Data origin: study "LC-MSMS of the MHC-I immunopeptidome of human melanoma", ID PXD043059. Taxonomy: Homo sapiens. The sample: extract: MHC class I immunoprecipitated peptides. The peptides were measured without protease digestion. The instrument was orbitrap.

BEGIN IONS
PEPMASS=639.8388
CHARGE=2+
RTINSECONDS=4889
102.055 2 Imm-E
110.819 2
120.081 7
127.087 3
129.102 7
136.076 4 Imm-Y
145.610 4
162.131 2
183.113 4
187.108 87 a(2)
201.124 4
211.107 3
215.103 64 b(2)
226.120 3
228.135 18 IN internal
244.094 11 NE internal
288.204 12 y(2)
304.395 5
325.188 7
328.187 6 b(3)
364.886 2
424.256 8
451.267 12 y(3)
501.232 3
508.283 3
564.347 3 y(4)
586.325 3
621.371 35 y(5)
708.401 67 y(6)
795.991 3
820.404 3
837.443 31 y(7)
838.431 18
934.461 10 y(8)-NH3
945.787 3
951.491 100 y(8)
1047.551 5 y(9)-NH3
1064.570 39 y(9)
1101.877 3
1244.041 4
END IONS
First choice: DVINESGLYRL
Probability correct: 0.99
Formula: C56H91N15O19
Calculated mass: 1277.6616 Da
Explained intensity: 83%
Backbone bonds with an ion: 8 of 10
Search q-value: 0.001
Protein match: WD repeat-containing protein 3 (WDR3, Q9UNX4)
Location: 135-145
Residues whose order the peaks leave open: D1-V2, R10-L11